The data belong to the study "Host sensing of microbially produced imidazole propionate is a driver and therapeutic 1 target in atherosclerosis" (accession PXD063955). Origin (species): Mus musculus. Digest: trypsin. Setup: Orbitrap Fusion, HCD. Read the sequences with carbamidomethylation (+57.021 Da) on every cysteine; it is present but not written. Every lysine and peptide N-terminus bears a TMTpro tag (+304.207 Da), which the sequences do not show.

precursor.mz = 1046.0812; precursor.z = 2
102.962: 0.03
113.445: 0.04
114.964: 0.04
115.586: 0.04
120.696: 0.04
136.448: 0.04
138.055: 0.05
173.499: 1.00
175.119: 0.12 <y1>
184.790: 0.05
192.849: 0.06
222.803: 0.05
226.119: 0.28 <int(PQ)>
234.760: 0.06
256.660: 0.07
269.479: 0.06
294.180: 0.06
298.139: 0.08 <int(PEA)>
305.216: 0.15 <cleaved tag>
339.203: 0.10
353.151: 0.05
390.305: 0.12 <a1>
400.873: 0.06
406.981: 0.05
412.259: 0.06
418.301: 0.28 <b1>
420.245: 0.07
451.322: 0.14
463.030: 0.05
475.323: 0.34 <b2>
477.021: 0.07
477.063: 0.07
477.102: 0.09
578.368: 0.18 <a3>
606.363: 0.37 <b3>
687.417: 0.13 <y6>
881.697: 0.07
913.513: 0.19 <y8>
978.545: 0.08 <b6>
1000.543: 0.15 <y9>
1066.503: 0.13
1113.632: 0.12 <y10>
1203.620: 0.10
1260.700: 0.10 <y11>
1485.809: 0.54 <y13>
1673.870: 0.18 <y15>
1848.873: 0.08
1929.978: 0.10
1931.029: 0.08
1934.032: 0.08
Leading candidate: LGMPQFLSPEAQSLLR (99%)
PTMs: only the fixed ones; Mass error: -1.9 ppm; Share of listed intensity explained: 52%; Backbone bonds with an ion: 9 of 15; Protein: Ribosomal protein S6 kinase alpha-3 (Rps6ka3, P18654); Residues: 285-300; Taxon: Mus musculus; Precursor neutral mass: 2090.148 Da